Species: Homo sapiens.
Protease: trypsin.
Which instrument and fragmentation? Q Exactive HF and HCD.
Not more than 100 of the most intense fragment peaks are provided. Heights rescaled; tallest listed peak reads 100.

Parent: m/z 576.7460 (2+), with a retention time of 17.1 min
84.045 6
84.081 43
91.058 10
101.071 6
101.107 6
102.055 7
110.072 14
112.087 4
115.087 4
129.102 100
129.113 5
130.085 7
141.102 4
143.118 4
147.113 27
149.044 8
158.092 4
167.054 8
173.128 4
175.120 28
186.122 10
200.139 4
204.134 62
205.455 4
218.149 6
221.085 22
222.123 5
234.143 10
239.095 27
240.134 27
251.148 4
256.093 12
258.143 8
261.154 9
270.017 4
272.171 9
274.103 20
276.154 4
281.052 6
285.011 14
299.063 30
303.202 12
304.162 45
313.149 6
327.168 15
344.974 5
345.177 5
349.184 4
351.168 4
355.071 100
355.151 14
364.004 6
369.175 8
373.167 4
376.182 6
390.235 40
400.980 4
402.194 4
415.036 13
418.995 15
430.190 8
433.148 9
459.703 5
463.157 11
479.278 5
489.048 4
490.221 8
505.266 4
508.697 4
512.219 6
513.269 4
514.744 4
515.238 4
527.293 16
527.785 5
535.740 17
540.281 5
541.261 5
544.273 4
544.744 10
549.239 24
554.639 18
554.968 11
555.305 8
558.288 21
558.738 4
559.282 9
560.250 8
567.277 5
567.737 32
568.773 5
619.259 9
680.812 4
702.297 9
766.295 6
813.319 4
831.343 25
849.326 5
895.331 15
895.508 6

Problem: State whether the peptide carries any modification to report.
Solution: Yes. Modification(s): oxidation on M4.

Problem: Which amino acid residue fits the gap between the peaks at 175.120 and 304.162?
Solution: A residue mass of 129.043, that of glutamate (E), matches the observed gap of 129.042.

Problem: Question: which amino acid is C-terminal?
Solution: Arginine (R).

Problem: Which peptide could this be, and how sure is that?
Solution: {"EKEM(+15.99)EADER": 0.99}

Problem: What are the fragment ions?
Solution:
imm. E-18	84.045
imm. K-17	84.081
imm. K	101.107
a1	102.055
imm. R-17	112.087
imm. R	129.113
y1-17	158.092
y1	175.120
b2-18	240.134
b2	258.143
y2	304.162
b3-18	369.175
y4	490.221
y8^2	512.219
precursor-64^2	544.744
precursor-18^2	567.737
y5	619.259
y6-64	702.297
y6	766.295
y7-64	831.343
b7	849.326
y7	895.331

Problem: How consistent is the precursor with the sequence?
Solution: The m/z calculates to 576.7455, so the error is +0.8 ppm.

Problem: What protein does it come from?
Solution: RNA-binding protein 25 (RBM25, P49756), residues 526 to 534.